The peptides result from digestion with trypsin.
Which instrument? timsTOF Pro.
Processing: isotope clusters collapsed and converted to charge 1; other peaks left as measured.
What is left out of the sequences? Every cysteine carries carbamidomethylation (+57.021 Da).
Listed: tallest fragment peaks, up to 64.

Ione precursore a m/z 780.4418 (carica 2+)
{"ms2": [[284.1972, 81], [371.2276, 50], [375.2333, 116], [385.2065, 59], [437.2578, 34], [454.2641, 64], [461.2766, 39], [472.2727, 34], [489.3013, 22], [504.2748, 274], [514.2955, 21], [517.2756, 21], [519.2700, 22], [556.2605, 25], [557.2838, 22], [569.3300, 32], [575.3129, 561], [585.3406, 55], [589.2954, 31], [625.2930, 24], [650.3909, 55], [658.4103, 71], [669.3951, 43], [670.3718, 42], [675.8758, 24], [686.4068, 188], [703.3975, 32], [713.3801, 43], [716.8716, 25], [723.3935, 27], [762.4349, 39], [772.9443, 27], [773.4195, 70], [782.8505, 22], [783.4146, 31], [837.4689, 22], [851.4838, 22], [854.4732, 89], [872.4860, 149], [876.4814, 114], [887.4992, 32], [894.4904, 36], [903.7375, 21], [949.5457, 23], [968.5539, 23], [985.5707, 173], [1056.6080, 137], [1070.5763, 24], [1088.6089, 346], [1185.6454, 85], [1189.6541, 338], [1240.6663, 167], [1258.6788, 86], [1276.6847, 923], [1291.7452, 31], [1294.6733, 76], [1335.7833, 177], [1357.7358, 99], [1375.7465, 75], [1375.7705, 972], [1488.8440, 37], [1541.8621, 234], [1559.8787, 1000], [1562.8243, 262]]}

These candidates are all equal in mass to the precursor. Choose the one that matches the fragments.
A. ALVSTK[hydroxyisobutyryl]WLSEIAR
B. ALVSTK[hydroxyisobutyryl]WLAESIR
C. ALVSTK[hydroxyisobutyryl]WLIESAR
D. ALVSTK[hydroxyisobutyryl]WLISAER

Chosen: B (ALVSTK[hydroxyisobutyryl]WLAESIR). Compare the matched b and y ions: 12 for A, 16 for B, 12 for C and 12 for D.

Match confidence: probable, 90%
Fragment annotation: 1559.88 precursor, 1276.68 y10, 575.31 y5, 1088.61 y8, 1189.65 y9, 504.27 y4, 686.41 b6, 985.57 b8, 872.49 b7, 1056.61 b9, 375.23 y3, 1357.74 y11-H2O, 854.47 b7-H2O, 1258.68 y10-H2O, 1185.65 b10, 284.20 b3, 1375.75 y11, 658.41 a6, 454.26 b5-H2O, 585.34 int(K[hydroxyisobutyryl]WLA), 371.23 b4, 1488.84 y12, 472.27 b5, 589.30 int(STK[hydroxyisobutyryl]W), 968.55 b8-NH3